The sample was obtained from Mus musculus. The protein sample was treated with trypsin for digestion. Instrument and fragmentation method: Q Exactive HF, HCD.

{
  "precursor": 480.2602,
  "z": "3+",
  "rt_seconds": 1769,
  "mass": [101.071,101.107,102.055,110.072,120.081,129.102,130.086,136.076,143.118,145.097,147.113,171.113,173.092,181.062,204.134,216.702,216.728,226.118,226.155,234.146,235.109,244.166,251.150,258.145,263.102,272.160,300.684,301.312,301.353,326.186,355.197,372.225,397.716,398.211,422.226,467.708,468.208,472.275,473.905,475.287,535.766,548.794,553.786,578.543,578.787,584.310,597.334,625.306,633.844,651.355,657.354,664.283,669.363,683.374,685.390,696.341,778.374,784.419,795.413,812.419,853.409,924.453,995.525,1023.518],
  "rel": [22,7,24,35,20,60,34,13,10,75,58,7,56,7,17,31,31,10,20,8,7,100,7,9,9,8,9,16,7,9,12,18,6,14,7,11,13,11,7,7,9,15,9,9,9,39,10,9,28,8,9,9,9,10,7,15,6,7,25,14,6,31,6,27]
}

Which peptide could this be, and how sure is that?
TAVAGPRAQDVEPK
Match probability: 99%
Alternatives: none close

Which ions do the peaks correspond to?
147.113: y1 +K, 244.166: y2 +P, 472.275: y4 +VE, 548.794: y10^2+, 584.310: y11^2+ +A, 633.844: y12^2+ +V, 669.363: y13^2+ +A, 173.092: b2 +TA, 272.160: b3 +V, 129.102: y1-H2O, 130.086: y1-NH3, 226.155: y2-H2O, 355.197: y3-H2O, 145.097: a2, 226.118: internal-AGP, 101.071: Imm-Q, 101.107: Imm-K, 102.055: Imm-E